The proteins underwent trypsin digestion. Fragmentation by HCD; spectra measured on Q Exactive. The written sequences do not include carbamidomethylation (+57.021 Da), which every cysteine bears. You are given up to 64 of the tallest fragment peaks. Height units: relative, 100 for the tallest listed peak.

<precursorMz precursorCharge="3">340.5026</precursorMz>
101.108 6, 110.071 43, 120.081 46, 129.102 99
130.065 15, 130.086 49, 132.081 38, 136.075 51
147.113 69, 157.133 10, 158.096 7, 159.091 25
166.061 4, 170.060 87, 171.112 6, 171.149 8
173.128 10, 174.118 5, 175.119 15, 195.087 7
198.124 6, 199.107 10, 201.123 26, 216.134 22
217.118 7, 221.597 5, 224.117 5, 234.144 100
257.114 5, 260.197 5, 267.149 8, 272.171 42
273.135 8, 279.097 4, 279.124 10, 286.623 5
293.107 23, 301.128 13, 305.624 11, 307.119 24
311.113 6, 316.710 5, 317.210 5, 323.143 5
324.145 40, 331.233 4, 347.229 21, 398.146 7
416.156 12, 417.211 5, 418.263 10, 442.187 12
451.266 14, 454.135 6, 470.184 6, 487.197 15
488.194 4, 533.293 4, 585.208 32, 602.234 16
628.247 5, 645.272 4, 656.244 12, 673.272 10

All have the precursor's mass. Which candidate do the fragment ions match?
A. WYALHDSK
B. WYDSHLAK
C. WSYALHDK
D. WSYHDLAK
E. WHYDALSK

(E)
Matched b and y ion counts: 3 for A, 3 for B, 2 for C, 3 for D and 11 for E.

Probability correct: 0.99
Annotated peaks: 234.14 y2, 129.10 y1-H2O, 147.11 y1, 136.08 Imm-Y, 130.09 y1-NH3, 110.07 Imm-H, 324.15 b2, 201.12 y4-NH3++, 159.09 Imm-W, 216.13 y2-H2O, 347.23 y3, 602.23 b4, 301.13 HY internal, 416.16 HYD internal, 673.27 b5, 418.26 y4, 273.14 HY-CO internal, 267.15 y5++, 217.12 y2-NH3, 101.11 Imm-K, 417.21 y7++, 174.12 y3++, 533.29 y5, 279.10 YD internal, 645.27 a5